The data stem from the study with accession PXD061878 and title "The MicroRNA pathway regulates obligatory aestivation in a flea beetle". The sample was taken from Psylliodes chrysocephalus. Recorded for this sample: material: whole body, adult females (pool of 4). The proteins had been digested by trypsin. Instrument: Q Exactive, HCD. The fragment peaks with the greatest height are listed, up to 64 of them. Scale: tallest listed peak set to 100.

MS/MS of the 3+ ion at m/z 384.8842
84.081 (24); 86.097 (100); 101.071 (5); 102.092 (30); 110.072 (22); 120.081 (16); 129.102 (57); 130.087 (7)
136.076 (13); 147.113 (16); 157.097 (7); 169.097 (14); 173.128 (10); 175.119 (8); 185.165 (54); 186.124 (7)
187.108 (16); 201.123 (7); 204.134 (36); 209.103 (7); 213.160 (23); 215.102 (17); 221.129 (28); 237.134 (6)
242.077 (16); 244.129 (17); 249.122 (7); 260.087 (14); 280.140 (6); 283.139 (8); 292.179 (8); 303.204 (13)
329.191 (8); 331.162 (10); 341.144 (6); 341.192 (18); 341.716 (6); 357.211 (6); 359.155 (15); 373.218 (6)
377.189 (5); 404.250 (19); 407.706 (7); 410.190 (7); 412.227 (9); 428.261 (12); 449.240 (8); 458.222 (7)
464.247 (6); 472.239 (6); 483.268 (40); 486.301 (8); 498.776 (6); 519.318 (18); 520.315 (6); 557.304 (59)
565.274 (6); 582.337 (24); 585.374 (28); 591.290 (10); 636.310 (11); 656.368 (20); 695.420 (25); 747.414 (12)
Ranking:
  VDSGVLVAAHGK, probability 99%
Mods: none | Elemental formula: C50H85N15O16 | Calculated mass: 1151.6299 Da | Error: +0.8 ppm | Intensity explained: 49% | Cleavages seen: 9 of 11 | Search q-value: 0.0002 | Observed mass: 1151.631 Da | Order taken from the database: V1-D2, S3-G4
Labelled peaks: 84.081 = imm. K-NH3, 86.097 = imm. L/I, 110.072 = imm. H, 129.102 = y1-H2O, 130.087 = y1-NH3, 147.113 = y1, 186.124 = y2-H2O, 187.108 = a2, 204.134 = y2, 215.102 = b2, 242.077 = internal DSG-H2O, 244.129 = internal SGV, 260.087 = internal DSG, 280.140 = internal AAH, 331.162 = a4, 341.144 = b4-H2O, 341.192 = y3, 357.211 = internal SGVL, 359.155 = b4, 412.227 = y4, 458.222 = b5, 483.268 = y5, 582.337 = y6, 695.420 = y7